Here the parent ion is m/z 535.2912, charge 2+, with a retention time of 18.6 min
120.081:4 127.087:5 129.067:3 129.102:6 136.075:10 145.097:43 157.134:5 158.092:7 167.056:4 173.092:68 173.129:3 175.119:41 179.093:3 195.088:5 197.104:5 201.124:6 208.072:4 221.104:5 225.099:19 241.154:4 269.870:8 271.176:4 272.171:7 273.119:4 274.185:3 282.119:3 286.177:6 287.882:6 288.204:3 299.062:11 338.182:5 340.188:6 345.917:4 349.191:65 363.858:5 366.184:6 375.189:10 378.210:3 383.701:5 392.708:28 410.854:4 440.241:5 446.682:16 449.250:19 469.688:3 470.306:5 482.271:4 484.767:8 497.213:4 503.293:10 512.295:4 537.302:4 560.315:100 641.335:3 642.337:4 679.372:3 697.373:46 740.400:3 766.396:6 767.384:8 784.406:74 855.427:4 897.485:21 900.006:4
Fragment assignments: 175.12: y1 +R, 288.20: y2 +L, 503.29: y4 +SQ, 560.32: y5 +G, 697.37: y6 +H, 349.19: y6(2+), 784.41: y7 +S, 392.71: y7(2+), 897.49: y8 +L, 449.25: y8(2+), 484.77: y9(2+) +A, 173.09: b2 +TA, 286.18: b3 +L, 158.09: y1-NH3, 271.18: y2-NH3, 340.19: y6-H2O(2+), 766.40: y7-H2O, 767.38: y7-NH3, 383.70: y7-H2O(2+), 440.24: y8-H2O(2+), 145.10: a2, 173.13: internal-LS-CO, 195.09: internal-HG, 197.10: internal-SH-CO, 201.12: internal-LS, 225.10: internal-SH, 273.12: internal-GSQ, 282.12: internal-SHG, 338.18: internal-LSH
Possible identities:
  TALSHGSQLR [99%]
Molecular formula: C44H76N16O15; Precursor error: +0.2 ppm; Bonds covered: 8 of 9; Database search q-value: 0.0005; Source protein: Vesicle-fusing ATPase (PTSG_11682, F2TYA0); Taxon: Salpingoeca rosetta; Measured neutral mass: 1068.568 Da; Order not fixed by the main ion series: S7-Q8

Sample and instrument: enzyme=trypsin.